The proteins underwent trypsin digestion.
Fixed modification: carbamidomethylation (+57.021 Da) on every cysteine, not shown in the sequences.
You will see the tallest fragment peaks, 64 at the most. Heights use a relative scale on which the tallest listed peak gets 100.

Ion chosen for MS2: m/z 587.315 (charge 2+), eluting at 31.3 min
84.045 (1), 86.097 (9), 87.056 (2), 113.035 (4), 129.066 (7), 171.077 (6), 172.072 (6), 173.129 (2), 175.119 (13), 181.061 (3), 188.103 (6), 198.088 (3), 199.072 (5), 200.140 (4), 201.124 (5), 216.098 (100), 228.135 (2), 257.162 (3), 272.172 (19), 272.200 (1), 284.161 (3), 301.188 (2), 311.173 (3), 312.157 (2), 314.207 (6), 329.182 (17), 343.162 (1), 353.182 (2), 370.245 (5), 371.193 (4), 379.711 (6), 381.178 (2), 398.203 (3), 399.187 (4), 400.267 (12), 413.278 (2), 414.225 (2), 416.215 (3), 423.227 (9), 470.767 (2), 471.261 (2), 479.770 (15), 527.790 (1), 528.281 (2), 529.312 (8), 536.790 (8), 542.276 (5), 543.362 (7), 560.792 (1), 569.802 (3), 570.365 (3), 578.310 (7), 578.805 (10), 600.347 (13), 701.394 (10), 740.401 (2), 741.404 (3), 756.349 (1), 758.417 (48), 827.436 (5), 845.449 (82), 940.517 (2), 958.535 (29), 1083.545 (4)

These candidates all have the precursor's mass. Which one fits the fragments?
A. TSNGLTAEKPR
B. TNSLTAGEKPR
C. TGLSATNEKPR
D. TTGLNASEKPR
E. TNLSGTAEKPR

E

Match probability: 99%
Peak labels: 216.098 -> b2, 845.449 -> y8, 758.417 -> y7, 958.535 -> y9, 272.172 -> y2, 329.182 -> b3, 479.770 -> y9^2+, 600.347 -> y5, 175.119 -> y1, 400.267 -> y3, 701.394 -> y6, 578.805 -> prec-NH3^2+, 423.227 -> y8^2+, 86.097 -> Imm-L/I, 529.312 -> y4, 536.790 -> y10^2+, 578.310 -> prec-H2O^2+, 188.103 -> a2, 379.711 -> y7^2+, 827.436 -> y8-H2O, 199.072 -> b2-NH3, 201.124 -> internal LS, 399.187 -> b4-NH3, 200.140 -> internal NL-CO, 416.215 -> b4, 198.088 -> b2-H2O, 398.203 -> b4-H2O, 311.173 -> b3-H2O, 470.767 -> y9-H2O^2+, 228.135 -> internal NL, 528.281 -> y10-NH3^2+, 173.129 -> internal LS-CO, 940.517 -> y9-H2O, 87.056 -> Imm-N, 414.225 -> y8-H2O^2+, 301.188 -> a3, 312.157 -> b3-NH3, 740.401 -> y7-H2O, 471.261 -> y9-NH3^2+, 756.349 -> b8-H2O, 527.790 -> y10-H2O^2+, 84.045 -> Imm-E-H2O